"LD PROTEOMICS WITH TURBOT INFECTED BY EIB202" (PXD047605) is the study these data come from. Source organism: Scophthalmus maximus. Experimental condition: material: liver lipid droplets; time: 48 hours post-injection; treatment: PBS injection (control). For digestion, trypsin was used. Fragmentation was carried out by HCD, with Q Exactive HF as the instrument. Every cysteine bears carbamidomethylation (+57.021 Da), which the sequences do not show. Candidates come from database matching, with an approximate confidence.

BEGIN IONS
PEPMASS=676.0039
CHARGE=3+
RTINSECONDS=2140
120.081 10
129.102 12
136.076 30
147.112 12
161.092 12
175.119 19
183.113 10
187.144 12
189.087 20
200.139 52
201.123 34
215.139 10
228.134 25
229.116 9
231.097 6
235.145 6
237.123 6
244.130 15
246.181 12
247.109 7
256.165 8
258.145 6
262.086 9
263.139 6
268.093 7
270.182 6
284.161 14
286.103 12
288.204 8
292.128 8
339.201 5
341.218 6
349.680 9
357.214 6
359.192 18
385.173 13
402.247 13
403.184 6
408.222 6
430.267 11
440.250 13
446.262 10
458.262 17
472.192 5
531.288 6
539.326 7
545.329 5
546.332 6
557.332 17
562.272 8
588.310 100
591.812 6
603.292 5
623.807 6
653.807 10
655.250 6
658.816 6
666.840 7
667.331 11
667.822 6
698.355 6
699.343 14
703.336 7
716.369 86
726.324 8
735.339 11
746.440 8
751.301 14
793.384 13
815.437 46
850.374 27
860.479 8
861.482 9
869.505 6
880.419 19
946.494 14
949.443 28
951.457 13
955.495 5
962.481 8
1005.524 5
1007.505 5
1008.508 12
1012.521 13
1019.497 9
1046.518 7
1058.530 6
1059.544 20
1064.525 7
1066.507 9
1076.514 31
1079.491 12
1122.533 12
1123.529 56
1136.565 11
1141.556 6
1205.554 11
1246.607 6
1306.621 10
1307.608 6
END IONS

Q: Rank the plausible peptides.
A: TSLGVVYTEGGM[+15.9949]VQGENIR
Confidence: 99%

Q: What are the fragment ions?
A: imm Y at 136.076, a2 at 161.092, y1 at 175.119, int(SL-H2O) at 183.113, b2 at 189.087, int(VQ-CO) at 200.139, int(SL) at 201.123, int(VQ) at 228.134, int(TE) at 231.097, int(VY-CO) at 235.145, int(M[+15.9949]V) at 247.109, int(GVV) at 256.165, int(SLG) at 258.145, int(GGM[+15.9949]) at 262.086, int(VY) at 263.139, int(LGV) at 270.182, b3-H2O at 284.161, y2 at 288.204, y6-H2O++ at 349.680, int(SLGV) at 357.214, b4 at 359.192, y3 at 402.247, y7++ at 408.222, a5 at 430.267, b5-H2O at 440.250, b5 at 458.262, y4 at 531.288, b6 at 557.332, y5 at 588.310, y12++ at 653.807, y6-H2O at 698.355, y6-NH3 at 699.343, y13-CH4SO++ at 703.336, y6 at 716.369, y13++ at 735.339, y7 at 815.437, y9-CH4SO at 955.495, y8 at 962.481, b10 at 1007.505, y10-CH4SO at 1012.521, y9 at 1019.497, b11-H2O at 1046.518, b11 at 1064.525, y10 at 1076.514, y11-CH4SO at 1141.556, y11 at 1205.554

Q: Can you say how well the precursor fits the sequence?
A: The theoretical value, m/z 676.0018, yields a relative error of +3.0 ppm.

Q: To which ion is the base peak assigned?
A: m/z 588.310 = y5; the last 5 residues (GENIR), charge 1+.

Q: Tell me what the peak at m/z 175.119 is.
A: At m/z 175.119: y1, corresponding to the last residue (R), charge 1+.